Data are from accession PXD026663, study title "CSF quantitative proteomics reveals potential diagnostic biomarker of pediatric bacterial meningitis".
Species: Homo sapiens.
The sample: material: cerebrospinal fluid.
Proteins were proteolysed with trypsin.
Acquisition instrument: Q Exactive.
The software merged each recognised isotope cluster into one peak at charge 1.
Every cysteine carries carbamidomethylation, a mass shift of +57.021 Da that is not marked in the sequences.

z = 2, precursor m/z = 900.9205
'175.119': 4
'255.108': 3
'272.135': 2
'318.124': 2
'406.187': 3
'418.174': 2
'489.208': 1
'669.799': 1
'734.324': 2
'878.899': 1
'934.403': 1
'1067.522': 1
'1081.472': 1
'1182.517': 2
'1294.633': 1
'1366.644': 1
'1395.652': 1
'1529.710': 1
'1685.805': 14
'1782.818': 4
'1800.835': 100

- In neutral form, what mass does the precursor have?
  The calculation (m/z − 1.00728) × 2 returns 1799.826 Da.

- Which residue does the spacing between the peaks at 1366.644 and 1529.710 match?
  Spacing 163.066 -> tyrosine (Y), residue mass 163.063.

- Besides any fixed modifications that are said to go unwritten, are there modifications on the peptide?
  Nope.

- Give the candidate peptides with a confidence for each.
  DRYALTFAEAQEACR, 99%

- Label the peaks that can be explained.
  175.119 (y1); 406.187 (y3); 734.324 (y6); 934.403 (y8); 1081.472 (y9); 1182.517 (y10); 1366.644 (y12); 1529.710 (y13); 1685.805 (y14); 272.135 (b2); 1067.522 (b9); 1395.652 (b12); 318.124 (y2-NH3); 255.108 (b2-NH3); 418.174 (b3-NH3); 489.208 (b4-NH3); 1800.835 (prec)